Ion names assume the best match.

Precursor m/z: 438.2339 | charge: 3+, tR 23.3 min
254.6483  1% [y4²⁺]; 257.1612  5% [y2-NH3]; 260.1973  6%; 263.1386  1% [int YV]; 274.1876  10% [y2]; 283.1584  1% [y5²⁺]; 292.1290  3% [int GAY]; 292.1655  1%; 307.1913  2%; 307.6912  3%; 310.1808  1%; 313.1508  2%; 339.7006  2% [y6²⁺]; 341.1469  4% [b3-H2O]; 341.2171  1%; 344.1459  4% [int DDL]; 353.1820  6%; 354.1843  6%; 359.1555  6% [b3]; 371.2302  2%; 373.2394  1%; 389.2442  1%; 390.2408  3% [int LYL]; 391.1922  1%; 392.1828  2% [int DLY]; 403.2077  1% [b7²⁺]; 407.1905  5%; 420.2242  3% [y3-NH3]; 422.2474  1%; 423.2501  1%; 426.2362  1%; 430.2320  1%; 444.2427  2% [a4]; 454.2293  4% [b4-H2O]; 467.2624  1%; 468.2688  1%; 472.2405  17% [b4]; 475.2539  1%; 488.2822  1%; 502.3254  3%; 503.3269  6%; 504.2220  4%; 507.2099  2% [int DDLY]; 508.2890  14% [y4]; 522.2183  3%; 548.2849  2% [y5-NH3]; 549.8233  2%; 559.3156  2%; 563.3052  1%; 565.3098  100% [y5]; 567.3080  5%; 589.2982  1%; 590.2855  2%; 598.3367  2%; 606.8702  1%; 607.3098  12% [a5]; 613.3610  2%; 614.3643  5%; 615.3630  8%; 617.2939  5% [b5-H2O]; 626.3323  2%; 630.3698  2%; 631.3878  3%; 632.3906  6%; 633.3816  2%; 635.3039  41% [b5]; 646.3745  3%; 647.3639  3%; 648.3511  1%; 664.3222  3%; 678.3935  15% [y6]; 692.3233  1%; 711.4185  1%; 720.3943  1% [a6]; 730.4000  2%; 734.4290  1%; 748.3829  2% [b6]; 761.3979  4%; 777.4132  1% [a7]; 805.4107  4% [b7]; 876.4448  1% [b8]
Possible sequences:
1. KDDLYLGAYVR (prob. 99%)
Monoisotopic mass: 1311.6823 Da
Precursor error: -1.8 ppm
Explained intensity: 68%
Neutral mass: 1311.680 Da
Order taken from the database: K1-D3, V10-R11

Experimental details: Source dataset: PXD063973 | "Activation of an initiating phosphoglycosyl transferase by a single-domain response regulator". The sample was obtained from Myxococcus xanthus DK 1622. The sample: strain: DK1622 background; material: cells. The proteins had been digested by trypsin. Instrument = Orbitrap Exploris 480; fragmentation = HCD.